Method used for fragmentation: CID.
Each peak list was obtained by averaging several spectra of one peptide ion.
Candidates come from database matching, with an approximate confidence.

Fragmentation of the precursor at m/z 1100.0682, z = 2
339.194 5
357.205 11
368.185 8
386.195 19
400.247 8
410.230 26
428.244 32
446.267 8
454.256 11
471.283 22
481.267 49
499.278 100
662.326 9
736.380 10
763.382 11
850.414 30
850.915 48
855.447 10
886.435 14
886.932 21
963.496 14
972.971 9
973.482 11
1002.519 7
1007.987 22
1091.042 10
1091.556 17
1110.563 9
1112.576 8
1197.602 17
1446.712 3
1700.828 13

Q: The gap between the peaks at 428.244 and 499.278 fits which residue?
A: Spacing 71.034 -> alanine (A), residue mass 71.037.

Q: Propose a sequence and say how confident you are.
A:
- ALATAAPSATFSFISTTDSLAR, 99%

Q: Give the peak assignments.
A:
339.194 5 b4-18
357.205 11 b4
368.185 8 ?
386.195 19 ?
400.247 8 a5
410.230 26 b5-18
428.244 32 b5
446.267 8 y4
454.256 11 ?
471.283 22 a6
481.267 49 b6-18
499.278 100 b6
662.326 9 ?
736.380 10 b9-18
763.382 11 y7
850.414 30 y8
850.915 48 y16^2
855.447 10 b10
886.435 14 y17^2
886.932 21 y17^2 13C
963.496 14 y9
972.971 9 ?
973.482 11 ?
1002.519 7 b11
1007.987 22 y20^2
1091.042 10 parent-18^2
1091.556 17 parent-18^2 13C
1110.563 9 y10
1112.576 8 ?
1197.602 17 y11
1446.712 3 ?
1700.828 13 y16

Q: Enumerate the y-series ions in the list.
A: y4, y7, y8, y9, y10, y11, y16, y17 and y20.

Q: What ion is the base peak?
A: The ion at m/z 499.278 is b6, corresponding to the first 6 residues (ALATAA), charge 1+.

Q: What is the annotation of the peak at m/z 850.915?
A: The ion at m/z 850.915 is y16^2, corresponding to the last 16 residues (PSATFSFISTTDSLAR), charge 2+.